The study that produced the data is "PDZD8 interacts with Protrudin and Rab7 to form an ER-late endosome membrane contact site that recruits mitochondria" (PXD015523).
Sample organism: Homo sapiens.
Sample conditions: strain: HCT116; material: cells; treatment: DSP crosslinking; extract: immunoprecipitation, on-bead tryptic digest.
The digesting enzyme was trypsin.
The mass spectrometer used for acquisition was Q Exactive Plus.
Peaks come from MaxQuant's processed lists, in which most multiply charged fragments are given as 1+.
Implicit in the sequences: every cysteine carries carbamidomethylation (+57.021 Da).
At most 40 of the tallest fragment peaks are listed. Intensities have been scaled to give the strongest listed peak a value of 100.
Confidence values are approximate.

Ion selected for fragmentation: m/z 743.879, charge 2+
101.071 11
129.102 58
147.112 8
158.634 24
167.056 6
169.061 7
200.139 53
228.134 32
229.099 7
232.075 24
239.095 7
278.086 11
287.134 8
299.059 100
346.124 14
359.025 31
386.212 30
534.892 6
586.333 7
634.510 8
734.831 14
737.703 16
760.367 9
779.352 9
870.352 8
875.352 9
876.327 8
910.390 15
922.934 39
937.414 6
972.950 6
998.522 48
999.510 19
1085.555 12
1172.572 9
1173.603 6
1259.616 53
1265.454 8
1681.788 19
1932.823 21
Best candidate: NISSSPSVESLPGGR
Conf.: probable
Alternative assignments: n/a
Protein match: TBC1 domain family member 5 (TBC1D5, Q92609); Observed mass: 1485.743 Da; Residues whose order the peaks leave open: N1-I2, P6-E9, S10-L11, P12-R15
Marked peaks:
ion	m/z
y4	386.212
y6	586.333
y10	998.522
y11	1085.555
y12	1172.572
y13	1259.616
b2	228.134
a2	200.139